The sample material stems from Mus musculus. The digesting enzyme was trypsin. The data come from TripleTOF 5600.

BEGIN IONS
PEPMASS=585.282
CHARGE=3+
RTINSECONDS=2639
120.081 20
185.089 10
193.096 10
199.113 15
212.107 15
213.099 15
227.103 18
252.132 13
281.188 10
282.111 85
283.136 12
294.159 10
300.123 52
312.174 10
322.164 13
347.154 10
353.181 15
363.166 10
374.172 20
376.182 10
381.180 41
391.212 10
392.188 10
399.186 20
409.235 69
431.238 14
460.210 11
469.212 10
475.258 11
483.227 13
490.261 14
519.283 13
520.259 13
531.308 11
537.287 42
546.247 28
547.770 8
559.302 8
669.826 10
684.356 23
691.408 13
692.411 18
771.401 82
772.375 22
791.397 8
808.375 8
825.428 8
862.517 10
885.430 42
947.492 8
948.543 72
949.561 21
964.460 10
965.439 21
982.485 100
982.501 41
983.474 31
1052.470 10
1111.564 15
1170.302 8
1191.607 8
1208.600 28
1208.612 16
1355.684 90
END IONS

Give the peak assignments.
312.174  y2 +HR
409.235  y3 +P
537.287  y4 +Q
684.356  y5 +F
771.401  y6 +S
885.430  y7 +N
982.485  y8 +P
1208.600  y10 +PE
300.123  b3 +DPS
399.186  b4 +V
546.247  b5 +F
520.259  y4-NH3
964.460  y8-H2O
483.227  y8-NH3^2+
669.826  y11-NH3^2+
282.111  b3-H2O
381.180  b4-H2O
965.439  b9-H2O
1052.470  b10-H2O
185.089  a2
227.103  internal PE
363.166  internal SFQ
374.172  internal FPE
120.081  immonium F

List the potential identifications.
DPSVFPEPNSFQPHR, probability 0.99

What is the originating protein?
Sterol 26-hydroxylase, mitochondrial (Cyp27a1, Q9DBG1), residues 437 to 451.

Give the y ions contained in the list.
y2, y3, y4, y5, y6, y7, y8 and y10.